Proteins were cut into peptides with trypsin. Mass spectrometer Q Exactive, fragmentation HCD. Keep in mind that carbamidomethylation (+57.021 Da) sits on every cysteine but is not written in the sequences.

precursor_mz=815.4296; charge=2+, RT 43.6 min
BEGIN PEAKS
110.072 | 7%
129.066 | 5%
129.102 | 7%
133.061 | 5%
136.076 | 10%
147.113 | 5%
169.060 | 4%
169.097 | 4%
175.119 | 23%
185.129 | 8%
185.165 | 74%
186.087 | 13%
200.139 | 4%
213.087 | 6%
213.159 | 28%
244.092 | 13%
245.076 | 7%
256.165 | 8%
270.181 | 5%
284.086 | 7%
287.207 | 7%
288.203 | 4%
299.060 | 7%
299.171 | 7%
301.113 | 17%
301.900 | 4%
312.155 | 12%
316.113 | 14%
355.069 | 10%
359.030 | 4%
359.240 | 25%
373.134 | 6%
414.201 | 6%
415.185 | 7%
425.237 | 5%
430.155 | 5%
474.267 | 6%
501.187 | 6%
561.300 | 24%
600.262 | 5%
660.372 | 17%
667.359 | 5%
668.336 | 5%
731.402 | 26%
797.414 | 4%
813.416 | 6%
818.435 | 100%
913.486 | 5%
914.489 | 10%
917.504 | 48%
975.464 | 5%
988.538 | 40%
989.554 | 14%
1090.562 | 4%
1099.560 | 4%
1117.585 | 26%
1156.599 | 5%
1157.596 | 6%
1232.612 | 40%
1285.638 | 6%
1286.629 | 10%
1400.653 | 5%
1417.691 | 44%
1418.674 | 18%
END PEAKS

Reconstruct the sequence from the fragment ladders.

Precursor m/z = 815.4296, charge = 2+, neutral mass = 1628.845 Da.

Reading from the C-terminal end, the y series starts at water plus a proton (19.018):
y1 175.119: +156.101 = R
y2 288.203: +113.084 = L/I
y3 359.240: +71.037 = A
y4 474.267: +115.027 = possibly D
y5 561.300: +87.033 = S
y6 660.372: +99.072 = V
y7 731.402: +71.030 = A
y8 818.435: +87.033 = S
y9 917.504: +99.069 = V
y10 988.538: +71.034 = A
y11 1117.585: +129.047 = E
y12 1232.612: +115.027 = D
y14 1417.691: +185.079 = maybe A + N, or G + Q; order not shown
Last y ion to MH+: 212.16 = maybe L/I + V; order not shown

b series, read from the N-terminus, beginning at a proton (1.007):
b2 213.159: +212.152 = maybe L/I + V; order not shown
b3 270.181: +57.022 = G

From b 270.181, y 1232.612 and the neutral mass: 128.07 = Q

What the steps support is {212.152}GQDEAVSAVS{115.027}ALR; they leave the rest open. Mass does not tell L from I, so L stands for either.

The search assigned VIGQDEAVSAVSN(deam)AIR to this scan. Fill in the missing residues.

212.152 Da is VI, whose residues add up to 212.152.
115.027 Da is N(deam), whose residues add up to 115.027.
Calculated mass 1628.837 Da; observed 1628.845 Da.

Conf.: 99%
Fragment assignments: y1 (175.12), internal AI (185.13), a2 (185.17), internal GQ (186.09), b2 (213.16), internal QD (244.09), internal DE (245.08), b3 (270.18), y2 (288.20), internal IGQ (299.17), internal GQD (301.11), internal DEA (316.11), y3 (359.24), internal QDE (373.13), internal IGQD (414.20), internal DEAV (415.19), internal GQDE (430.16), y4 (474.27), y5 (561.30), y6 (660.37), y7 (731.40), y8 (818.44), y9 (917.50), y10 (988.54), y11 (1117.59), y12 (1232.61), y14-NH3 (1400.65), y14 (1417.69)